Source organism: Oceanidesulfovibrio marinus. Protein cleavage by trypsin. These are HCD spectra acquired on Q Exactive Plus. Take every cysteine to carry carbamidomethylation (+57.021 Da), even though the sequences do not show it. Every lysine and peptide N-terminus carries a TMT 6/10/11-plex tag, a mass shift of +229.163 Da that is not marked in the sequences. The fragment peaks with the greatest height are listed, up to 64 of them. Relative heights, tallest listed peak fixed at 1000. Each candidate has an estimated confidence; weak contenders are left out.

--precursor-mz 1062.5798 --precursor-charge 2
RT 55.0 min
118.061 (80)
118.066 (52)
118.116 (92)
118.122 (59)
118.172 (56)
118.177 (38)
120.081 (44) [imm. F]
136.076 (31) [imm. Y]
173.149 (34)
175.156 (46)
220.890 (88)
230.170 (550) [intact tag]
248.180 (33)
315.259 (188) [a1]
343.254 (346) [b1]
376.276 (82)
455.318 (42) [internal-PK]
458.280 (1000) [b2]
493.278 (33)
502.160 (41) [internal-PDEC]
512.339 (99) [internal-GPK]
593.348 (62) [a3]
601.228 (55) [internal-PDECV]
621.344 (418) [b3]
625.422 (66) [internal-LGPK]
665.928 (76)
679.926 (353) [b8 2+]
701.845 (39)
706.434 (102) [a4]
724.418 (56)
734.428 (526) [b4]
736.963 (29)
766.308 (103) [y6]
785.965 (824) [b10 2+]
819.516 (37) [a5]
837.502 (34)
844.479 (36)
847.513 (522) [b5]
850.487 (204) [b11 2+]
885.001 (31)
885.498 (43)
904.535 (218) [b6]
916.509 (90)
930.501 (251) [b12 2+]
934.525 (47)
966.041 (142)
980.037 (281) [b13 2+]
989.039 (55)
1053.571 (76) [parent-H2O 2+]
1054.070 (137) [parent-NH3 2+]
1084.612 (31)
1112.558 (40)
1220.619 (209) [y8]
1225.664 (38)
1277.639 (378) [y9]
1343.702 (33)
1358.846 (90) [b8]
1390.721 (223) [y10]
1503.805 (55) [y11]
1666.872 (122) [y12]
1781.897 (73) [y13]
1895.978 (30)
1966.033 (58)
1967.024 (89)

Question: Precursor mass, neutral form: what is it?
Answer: 2123.145 Da, found by subtracting 1.00728 from the m/z and multiplying the difference by 2.

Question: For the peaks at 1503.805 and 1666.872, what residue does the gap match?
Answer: It works out to 163.067, which fits tyrosine (Y) (residue mass 163.063).

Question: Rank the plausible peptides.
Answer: IDYILGPKPDECVF
Probability: 99%

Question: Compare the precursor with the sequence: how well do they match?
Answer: The calculated value is m/z 1062.5762, and the resulting error is +3.4 ppm.

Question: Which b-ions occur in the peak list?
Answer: b1, b2, b3, b4, b5, b6, b8, b10, b11, b12 and b13.

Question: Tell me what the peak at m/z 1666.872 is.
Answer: The identity of the m/z 1666.872 peak is y12: the last 12 residues (YILGPKPDECVF), charge 1+.